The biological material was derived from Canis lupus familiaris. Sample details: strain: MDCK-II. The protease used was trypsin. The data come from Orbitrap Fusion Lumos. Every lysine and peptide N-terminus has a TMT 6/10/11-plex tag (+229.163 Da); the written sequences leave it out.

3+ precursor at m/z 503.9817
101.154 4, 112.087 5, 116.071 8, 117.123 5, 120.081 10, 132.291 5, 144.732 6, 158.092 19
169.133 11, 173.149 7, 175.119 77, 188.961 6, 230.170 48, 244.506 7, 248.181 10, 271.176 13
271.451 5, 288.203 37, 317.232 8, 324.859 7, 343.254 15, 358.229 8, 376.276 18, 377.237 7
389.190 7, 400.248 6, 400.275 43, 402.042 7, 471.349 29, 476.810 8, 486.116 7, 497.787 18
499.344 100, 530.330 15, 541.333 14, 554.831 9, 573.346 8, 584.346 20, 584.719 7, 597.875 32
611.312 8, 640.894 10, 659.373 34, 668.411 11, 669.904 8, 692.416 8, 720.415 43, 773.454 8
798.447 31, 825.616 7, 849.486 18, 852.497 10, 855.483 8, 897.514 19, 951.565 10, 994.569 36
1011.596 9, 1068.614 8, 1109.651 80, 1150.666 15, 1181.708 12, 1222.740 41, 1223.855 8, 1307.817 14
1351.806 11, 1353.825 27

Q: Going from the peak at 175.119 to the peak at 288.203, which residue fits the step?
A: Gap of 113.084 observed, consistent with residue mass 113.084 for leucine or isoleucine (L/I).

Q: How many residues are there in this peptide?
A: The peptide has 11 residues.

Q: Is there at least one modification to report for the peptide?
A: No reportable modification.

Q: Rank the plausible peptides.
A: LGVPVREELLR
Certainty: confident, 99%

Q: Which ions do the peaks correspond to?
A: 175.119 = y1+ | 288.203 = y2+ | 530.330 = y4+ | 659.373 = y5+ | 1011.596 = y8+ | 584.346 = y10++ | 343.254 = b1+ | 400.275 = b2+ | 499.344 = b3+ | 1109.651 = b8+ | 1222.740 = b9+ | 668.411 = b10++ | 158.092 = y1-NH3+ | 271.176 = y2-NH3+ | 798.447 = y6-NH3+ | 897.514 = y7-NH3+ | 994.569 = y8-NH3+ | 497.787 = y8-NH3++ | 1150.666 = y10-NH3+ | 471.349 = a3+ | 611.312 = PVREE internal | 112.087 = immonium R-NH3 | 230.170 = tag ion

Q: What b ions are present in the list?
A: b1, b2, b3, b8, b9 and b10.

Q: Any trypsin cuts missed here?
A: 1 left uncut: after R6.

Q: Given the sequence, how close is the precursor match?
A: Error -0.6 ppm vs. calculated m/z 503.9820.